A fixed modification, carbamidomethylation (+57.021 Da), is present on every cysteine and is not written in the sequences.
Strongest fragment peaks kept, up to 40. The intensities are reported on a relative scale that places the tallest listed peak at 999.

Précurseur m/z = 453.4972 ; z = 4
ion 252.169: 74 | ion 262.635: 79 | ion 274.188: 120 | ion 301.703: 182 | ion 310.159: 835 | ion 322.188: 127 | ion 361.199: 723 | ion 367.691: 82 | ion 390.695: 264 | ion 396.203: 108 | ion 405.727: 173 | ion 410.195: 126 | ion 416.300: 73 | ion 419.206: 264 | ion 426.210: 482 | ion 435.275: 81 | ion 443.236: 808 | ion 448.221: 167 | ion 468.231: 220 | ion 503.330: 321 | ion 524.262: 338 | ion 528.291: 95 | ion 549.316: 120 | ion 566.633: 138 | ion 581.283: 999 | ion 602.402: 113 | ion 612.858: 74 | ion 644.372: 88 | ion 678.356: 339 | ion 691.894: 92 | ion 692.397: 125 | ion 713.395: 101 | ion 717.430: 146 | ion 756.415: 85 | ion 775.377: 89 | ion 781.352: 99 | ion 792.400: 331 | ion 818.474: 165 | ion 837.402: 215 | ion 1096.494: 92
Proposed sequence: IDAETGHGLVTDVSLKR
Conf.: high
Monoisotopic mass: 1809.9585 Da | Precursor error: +0.7 ppm | Cleavages seen: 11 of 16 | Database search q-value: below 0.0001 | Measured neutral mass: 1809.960 Da | Order taken from the database: T5-G6, H7-G8, L9-V10, L15-R17
Peak annotations:
- y3+, 416.300
- y4+, 503.330
- y4++, 252.169
- y5+, 602.402
- y5++, 301.703
- y6+, 717.430
- y7+, 818.474
- y11++, 612.858
- y13++, 691.894
- y14++, 756.415
- y15+++, 528.291
- y16+++, 566.633
- b8+, 781.352
- y13++ 13C, 692.397

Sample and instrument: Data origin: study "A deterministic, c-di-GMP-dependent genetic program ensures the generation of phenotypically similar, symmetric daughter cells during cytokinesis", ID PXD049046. Sample: Myxococcus xanthus. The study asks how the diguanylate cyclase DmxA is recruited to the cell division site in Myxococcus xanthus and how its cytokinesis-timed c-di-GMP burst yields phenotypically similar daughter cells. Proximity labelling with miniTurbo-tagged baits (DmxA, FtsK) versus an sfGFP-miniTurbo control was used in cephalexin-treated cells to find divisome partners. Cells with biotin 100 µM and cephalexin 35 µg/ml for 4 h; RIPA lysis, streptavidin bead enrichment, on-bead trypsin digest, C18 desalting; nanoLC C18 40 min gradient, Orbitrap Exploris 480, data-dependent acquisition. Experimental condition: material: cells; treatment: biotin 100 µM and cephalexin 35 µg/ml; time: 4 h; medium: 1% CTT liquid medium; extract: streptavidin enrichment of biotinylated proteins, on-bead tryptic digest. The digest was prepared with trypsin. Instrument = Orbitrap Exploris 480; fragmentation = HCD.